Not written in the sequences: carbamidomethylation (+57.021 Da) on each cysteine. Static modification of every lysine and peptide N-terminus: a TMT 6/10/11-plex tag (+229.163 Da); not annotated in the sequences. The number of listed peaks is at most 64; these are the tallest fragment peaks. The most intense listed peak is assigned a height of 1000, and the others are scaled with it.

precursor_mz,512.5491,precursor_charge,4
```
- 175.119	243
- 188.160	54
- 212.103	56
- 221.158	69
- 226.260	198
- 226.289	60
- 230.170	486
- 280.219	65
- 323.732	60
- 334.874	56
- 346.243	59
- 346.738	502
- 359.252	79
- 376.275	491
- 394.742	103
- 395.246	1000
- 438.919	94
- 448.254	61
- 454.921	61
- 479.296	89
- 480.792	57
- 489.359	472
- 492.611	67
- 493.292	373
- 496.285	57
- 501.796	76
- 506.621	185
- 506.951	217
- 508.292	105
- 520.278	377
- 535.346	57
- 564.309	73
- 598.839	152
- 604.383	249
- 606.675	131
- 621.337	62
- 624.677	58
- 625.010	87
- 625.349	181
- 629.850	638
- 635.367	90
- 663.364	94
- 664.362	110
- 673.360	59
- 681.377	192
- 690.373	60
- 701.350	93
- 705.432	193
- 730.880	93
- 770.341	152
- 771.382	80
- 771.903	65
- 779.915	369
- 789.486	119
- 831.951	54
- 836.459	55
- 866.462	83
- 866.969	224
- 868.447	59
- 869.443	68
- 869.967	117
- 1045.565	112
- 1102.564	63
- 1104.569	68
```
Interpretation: KSN[Deamidated]GRPNETDIK (confidence 99%)
PTMs: deamidation on N3 | Theoretical neutral mass: 2046.1678 Da | Mass error: -0.2 ppm | Intensity explained: 56% | Protein: DNA (cytosine-5)-methyltransferase 1 (DNMT1, P26358) | Location: 1004-1015 | Order taken from the database: S2-N3, G4-R5, P6-E8
Ion assignments: [(376.275, "y1"), (489.359, "y2"), (604.383, "y3"), (705.432, "y4"), (1045.565, "y7"), (629.850, "y9 2+"), (730.880, "y11 2+"), (789.486, "b3"), (395.246, "b3 2+"), (334.874, "b5 3+"), (448.254, "b8 3+"), (779.915, "b10 2+"), (520.278, "b10 3+"), (836.459, "b11 2+"), (359.252, "y1-NH3"), (621.337, "y9-NH3 2+"), (493.292, "b5-NH3 2+"), (598.839, "b7-NH3 2+"), (663.364, "b8-NH3 2+"), (508.292, "precursor-NH3 4+"), (212.103, "int. PN"), (230.170, "cleaved tag")]

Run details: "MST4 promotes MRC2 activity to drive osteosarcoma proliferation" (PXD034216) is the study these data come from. Species of origin: Homo sapiens. Recorded for this sample: strain: SaOS-2; material: osteosarcoma cells; tmt mix: MST4 overexpression and empty vector control, three replicates each. Proteins were proteolysed with trypsin. Instrument used: Orbitrap Fusion. Fragmentation used: HCD.